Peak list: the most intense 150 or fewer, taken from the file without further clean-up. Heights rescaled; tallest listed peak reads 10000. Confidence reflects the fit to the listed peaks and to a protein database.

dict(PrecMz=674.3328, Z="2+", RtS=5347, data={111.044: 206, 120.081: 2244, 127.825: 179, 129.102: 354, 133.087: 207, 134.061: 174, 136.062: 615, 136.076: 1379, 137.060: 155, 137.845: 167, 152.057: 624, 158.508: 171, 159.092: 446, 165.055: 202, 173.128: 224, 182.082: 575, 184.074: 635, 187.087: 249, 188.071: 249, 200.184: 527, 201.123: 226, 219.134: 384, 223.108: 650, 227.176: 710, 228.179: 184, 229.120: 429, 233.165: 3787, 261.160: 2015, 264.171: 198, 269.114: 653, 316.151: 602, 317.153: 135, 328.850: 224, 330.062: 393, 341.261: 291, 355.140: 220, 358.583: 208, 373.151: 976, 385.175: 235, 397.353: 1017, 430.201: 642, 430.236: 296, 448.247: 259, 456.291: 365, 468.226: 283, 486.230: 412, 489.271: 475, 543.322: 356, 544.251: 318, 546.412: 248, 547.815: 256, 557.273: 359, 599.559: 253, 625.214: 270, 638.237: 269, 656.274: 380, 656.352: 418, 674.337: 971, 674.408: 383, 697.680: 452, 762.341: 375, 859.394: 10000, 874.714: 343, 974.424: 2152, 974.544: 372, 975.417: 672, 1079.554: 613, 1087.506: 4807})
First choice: FLLDPSRSYSY 99%
Chemical formula: C63H90N14O19
Precursor mass error: +0.3 ppm
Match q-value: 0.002
Protein: GRB2-associated and regulator of MAPK protein 1 (GAREM1, Q9H706)
Neutral mass: 1346.651 Da
Residues whose order the peaks leave open: F1-L2, S6-Y9
Fragment ions: 120.081 (immonium F) | 136.076 (immonium Y) | 182.082 (y1) | 201.123 (internal LD-CO) | 227.176 (internal LL) | 228.179 (internal LL+i) | 229.120 (internal LD) | 233.165 (a2) | 261.160 (b2) | 269.114 (y2) | 430.201 (y7²⁺) | 489.271 (b4) | 544.251 (y9²⁺) | 674.337 (precursor²⁺) | 762.341 (y6) | 859.394 (y7) | 974.424 (y8) | 1079.554 (b9) | 1087.506 (y9)

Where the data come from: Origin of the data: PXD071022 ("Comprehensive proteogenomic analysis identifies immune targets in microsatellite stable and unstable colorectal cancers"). The sample was prepared from Homo sapiens. Conditions of this sample: material: primary tumor tissue (colon); clinical group: gastrointestinal stromal tumor; extract: HLA class I peptides (W6/32 immunoprecipitation). These peptides were analyzed without prior protease digestion. Instrument = Orbitrap Ascend.